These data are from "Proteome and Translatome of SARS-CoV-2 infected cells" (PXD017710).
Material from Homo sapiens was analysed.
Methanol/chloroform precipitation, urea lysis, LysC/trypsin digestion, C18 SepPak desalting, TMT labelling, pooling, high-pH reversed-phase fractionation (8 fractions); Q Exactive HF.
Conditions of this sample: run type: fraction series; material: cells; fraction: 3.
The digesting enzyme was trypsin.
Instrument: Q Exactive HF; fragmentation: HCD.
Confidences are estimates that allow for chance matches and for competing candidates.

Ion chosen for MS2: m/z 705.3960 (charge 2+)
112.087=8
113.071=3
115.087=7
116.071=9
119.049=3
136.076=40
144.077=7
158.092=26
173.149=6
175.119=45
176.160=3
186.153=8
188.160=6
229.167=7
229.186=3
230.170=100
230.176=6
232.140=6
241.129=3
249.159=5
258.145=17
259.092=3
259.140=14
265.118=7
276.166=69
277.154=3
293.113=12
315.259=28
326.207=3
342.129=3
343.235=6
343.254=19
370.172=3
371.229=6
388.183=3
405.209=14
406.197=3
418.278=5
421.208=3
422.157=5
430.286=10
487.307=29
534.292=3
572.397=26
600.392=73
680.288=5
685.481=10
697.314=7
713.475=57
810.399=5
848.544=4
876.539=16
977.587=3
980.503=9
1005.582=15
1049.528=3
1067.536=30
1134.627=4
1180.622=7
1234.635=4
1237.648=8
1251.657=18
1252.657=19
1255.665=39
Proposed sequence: [+229.1629]-ISGLIYEETR
Estimated confidence: secure, 99%
Runners-up: nothing close
Elemental formula: C60[13C]4H105N14[15N]O20; Precursor error: +0.7 ppm; Bonds covered: 9 of 9; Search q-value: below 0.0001; From protein: Histone H4 (H4C1, P62805); Residues: 47-56; Taxon: Homo sapiens
Explained peaks:
112.087  immonium R-NH3
136.076  immonium Y
158.092  y(1)-NH3
175.119  y(1)
230.170  whole tag
249.159  int(IY-CO)
258.145  int(SGL)
259.092  int(EE)
259.140  y(2)-NH3
265.118  int(YE-CO)
276.166  y(2)
277.154  int(IY)
293.113  int(YE)
315.259  a(1)
343.254  b(1)
371.229  int(SGLI)
388.183  y(3)-NH3
405.209  y(3)
406.197  int(IYE)
422.157  int(YEE)
430.286  b(2)
487.307  b(3)
572.397  a(4)
600.392  b(4)
680.288  y(5)-NH3
685.481  a(5)
697.314  y(5)
713.475  b(5)
810.399  y(6)
848.544  a(6)
876.539  b(6)
977.587  a(7)
980.503  y(8)
1005.582  b(7)
1049.528  y(9)-H2O
1067.536  y(9)
1134.627  b(8)